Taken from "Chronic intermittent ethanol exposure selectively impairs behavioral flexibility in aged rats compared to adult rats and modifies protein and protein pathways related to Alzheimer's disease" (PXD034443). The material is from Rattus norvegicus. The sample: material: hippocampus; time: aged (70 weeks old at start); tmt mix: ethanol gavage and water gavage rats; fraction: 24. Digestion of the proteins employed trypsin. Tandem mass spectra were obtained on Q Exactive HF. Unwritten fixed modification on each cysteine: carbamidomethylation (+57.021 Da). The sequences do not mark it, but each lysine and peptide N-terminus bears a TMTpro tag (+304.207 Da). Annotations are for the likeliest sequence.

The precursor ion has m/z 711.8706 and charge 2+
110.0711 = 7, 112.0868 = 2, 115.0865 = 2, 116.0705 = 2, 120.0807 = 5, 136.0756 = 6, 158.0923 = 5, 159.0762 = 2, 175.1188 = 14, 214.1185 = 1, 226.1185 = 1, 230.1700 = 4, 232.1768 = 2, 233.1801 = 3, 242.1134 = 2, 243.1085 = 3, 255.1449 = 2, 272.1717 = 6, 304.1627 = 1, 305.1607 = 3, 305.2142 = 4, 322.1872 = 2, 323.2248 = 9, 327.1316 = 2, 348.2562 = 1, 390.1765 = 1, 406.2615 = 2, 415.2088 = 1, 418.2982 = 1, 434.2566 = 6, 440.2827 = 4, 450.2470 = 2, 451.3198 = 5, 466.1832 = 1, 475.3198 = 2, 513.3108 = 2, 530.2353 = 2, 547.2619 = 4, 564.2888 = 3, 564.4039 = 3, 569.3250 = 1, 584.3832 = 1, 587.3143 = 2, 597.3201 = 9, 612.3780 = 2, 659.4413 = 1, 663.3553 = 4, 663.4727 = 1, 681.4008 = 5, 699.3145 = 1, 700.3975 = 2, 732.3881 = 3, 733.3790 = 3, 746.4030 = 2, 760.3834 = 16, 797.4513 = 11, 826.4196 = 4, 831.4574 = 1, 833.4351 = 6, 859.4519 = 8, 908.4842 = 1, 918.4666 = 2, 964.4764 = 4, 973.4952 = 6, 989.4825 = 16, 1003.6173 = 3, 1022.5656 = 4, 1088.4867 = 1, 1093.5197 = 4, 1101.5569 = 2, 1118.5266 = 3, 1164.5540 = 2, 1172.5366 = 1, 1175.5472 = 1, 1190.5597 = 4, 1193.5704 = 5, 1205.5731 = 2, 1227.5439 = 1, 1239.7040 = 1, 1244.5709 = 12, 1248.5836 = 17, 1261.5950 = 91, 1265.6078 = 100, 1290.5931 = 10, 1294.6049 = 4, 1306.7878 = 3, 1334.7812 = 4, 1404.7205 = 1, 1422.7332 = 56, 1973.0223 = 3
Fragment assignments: 112.0868 [imm R-NH3] | 120.0807 [imm F] | 136.0756 [imm Y] | 158.0923 [y1-NH3] | 175.1188 [y1] | 305.1607 [y2-NH3] | 305.2142 [cleaved tag] | 322.1872 [y2] | 390.1765 [internal NQF] | 406.2615 [a1] | 434.2566 [b1] | 450.2470 [y3] | 547.2619 [y4-NH3] | 564.2888 [y4] | 569.3250 [a2] | 597.3201 [b2] | 663.3553 [y5] | 732.3881 [a3] | 760.3834 [b3] | 826.4196 [y6] | 831.4574 [a4] | 859.4519 [b4] | 973.4952 [b5] | 989.4825 [y7] | 1101.5569 [b6] | 1422.7332 [precursor]
Peptide: EYYVNQFR
Certainty: 0.99
PTMs: only the fixed ones | Error: +0.2 ppm | Intensity explained: 32% | Bond coverage: 7 of 7 | Protein: Similar to RalBP1 associated Eps domain containing protein 2 (RalBP1-interacting protein 2) (Predicted) (Reps2, A6K2P2) | Organism: Rattus norvegicus | Order not fixed by the main ion series: none